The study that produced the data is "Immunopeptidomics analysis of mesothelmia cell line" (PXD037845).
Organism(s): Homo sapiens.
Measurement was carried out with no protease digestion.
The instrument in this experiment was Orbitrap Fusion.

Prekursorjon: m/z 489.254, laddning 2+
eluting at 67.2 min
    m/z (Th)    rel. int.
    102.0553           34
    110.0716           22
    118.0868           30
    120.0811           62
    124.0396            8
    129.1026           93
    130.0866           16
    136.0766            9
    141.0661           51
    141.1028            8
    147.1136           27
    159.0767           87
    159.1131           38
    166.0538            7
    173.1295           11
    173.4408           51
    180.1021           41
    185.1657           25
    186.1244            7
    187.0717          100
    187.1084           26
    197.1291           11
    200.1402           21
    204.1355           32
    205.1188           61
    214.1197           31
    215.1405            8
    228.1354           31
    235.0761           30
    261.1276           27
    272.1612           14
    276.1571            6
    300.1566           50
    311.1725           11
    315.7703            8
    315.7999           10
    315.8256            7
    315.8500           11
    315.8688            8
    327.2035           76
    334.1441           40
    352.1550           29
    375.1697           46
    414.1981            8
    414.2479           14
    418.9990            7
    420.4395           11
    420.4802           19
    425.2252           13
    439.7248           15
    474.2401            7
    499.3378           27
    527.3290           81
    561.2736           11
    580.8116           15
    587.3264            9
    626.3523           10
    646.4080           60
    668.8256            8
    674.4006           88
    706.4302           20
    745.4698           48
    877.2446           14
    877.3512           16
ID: GEIVNLM[Oxidation]SV (0.99)
Modifications: oxidation on M7
Molecular formula: C41H72N10O15S
Theoretical neutral mass: 976.4899 Da
Share of listed intensity explained: 34%
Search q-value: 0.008
Neutral mass: 976.493 Da
Residues the ladder does not order: G1-E2, V4-L6
Peak identities:
- 102.0553: imm(E)
- 118.0868: y1
- 159.0767: a2
- 187.0717: b2
- 187.1084: y2-H2O
- 205.1188: y2
- 272.1612: a3
- 300.1566: b3
- 327.2035: int IVN
- 334.1441: y3-H2O
- 352.1550: y3
- 375.1697: int NLM[Oxidation]
- 474.2401: int VNLM[Oxidation]
- 561.2736: y5-H2O
- 626.3523: b6